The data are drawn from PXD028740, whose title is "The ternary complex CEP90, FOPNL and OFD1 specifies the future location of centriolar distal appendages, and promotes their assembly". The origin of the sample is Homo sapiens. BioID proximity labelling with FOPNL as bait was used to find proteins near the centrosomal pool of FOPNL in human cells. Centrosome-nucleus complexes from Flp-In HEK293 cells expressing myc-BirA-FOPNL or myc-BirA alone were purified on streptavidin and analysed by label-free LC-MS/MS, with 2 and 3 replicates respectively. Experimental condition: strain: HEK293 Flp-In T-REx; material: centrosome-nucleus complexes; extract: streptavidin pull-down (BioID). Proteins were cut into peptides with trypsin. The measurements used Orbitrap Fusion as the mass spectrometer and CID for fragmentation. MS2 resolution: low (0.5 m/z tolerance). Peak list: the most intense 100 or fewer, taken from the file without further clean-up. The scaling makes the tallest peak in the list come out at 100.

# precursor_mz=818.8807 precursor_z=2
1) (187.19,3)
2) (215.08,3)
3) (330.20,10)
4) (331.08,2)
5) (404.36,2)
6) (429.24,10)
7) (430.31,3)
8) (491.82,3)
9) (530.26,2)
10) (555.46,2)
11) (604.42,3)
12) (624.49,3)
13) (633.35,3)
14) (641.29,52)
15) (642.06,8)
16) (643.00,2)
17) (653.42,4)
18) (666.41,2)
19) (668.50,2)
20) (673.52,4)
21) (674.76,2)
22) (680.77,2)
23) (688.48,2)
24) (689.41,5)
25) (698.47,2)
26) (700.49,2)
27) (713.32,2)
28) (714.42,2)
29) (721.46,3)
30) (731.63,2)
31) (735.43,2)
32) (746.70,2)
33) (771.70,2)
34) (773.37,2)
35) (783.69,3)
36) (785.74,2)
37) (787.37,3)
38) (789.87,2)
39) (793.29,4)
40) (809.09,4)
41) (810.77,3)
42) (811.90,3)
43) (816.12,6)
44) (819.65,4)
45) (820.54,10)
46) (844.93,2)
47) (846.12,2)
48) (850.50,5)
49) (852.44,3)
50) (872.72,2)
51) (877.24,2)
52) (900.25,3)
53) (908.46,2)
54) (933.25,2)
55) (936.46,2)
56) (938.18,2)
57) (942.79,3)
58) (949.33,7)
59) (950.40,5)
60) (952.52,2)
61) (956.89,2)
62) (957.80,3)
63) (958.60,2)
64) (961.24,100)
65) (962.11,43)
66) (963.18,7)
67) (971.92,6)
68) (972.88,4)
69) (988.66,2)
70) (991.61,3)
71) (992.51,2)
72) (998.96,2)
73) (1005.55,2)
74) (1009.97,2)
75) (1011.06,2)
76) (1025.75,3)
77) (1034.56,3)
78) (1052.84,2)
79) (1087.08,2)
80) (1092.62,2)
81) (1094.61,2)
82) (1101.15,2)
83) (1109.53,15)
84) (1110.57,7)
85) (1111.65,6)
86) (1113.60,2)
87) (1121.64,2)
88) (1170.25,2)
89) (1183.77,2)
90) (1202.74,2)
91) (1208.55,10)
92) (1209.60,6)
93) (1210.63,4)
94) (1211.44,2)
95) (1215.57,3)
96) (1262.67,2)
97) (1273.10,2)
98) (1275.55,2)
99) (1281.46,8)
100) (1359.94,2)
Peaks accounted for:
404.36 y3
604.42 y5
735.43 y6
850.50 y7
1109.53 y9
1208.55 y10
215.08 b2
330.20 b3
429.24 b4
787.37 b7
1215.57 b11-18
187.19 a2
430.31 b4 M+1
1110.57 y9 M+1
1209.60 y10 M+1
Candidate peptides:
* DVDVVC(+57.02)VDMSIEQK	probable
Molecular formula: C67H113N17O26S2
Intensity explained: 16%
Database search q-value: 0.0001
Source protein: Transcription termination factor 1 (TTF1, Q15361)
Organism: Homo sapiens
Observed mass: 1635.747 Da
Order taken from the database: D1-V2, C6-V7, S10-I11, E12-K14